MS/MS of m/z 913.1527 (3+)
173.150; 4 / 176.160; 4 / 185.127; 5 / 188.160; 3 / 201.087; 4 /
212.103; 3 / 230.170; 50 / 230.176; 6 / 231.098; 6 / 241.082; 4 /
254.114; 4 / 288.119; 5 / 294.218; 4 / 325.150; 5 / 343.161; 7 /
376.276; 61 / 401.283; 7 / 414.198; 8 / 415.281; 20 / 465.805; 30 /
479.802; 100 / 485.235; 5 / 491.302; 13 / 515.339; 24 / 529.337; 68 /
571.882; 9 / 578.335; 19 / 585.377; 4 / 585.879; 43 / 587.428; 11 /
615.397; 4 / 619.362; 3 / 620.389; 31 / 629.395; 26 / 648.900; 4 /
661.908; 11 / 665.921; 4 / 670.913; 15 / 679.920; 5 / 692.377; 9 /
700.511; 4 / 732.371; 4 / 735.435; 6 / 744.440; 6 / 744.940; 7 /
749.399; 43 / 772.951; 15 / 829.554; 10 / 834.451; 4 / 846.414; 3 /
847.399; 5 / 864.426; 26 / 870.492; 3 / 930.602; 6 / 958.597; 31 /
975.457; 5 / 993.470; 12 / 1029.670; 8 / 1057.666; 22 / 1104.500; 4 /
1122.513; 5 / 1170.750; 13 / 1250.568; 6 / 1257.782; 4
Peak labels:
- y1 +K(tmt), 376.276
- y2 +D, 491.302
- y3 +S, 578.335
- y4 +N, 692.377
- y5 +G, 749.399
- y6 +N(deam), 864.426
- y7 +E, 993.470
- y8 +E, 1122.513
- y10 +GA, 1250.568
- b1 +(tmt)-K(tmt), 587.428
- b1++, 294.218
- b2 +L, 700.511
- b3 +E, 829.554
- b3++, 415.281
- b4 +E, 958.597
- b4++, 479.802
- b5 +V, 1057.666
- b5++, 529.337
- b6 +L, 1170.750
- b6++, 585.879
- b7 +S, 1257.782
- b7++, 629.395
- b8++ +T, 679.920
- b9++ +E, 744.440
- b10++ +G, 772.951
- y5-NH3, 732.371
- y6-H2O, 846.414
- y6-NH3, 847.399
- y7-H2O, 975.457
- y8-H2O, 1104.500
- b7-H2O++, 620.389
- b8-H2O++, 670.913
- b9-H2O++, 735.435
- a4, 930.602
- a5, 1029.670
- internal AE, 201.087
- internal TE, 231.098
- internal TEG, 288.119
- cleaved tag, 230.170
- b9++ isotope, 744.940
Sequence: (tmt)-K(tmt)LEEVLSTEGAEEN(deam)GNSDK(tmt)
Assignment confidence: high, 99%
Molecular formula: C107[13C]12H196N25[15N]3O44; Calculated mass: 2736.4274 Da; Mass error: +3.2 ppm; Explained intensity: 82%; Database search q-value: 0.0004; Protein: Protein phosphatase 1G (PPM1G, O15355); Location: 521-539; Neutral mass: 2736.436 Da; Residues whose order the peaks leave open: none

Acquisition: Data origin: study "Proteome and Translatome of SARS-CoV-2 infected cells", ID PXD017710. Species of origin: Homo sapiens. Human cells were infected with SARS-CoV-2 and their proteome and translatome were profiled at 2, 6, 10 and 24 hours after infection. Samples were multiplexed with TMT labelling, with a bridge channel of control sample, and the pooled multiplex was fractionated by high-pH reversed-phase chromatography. The sample: run type: fraction series; material: cells; fraction: 2. Digestion protease: trypsin. Acquisition details: instrument Q Exactive HF, fragmentation HCD.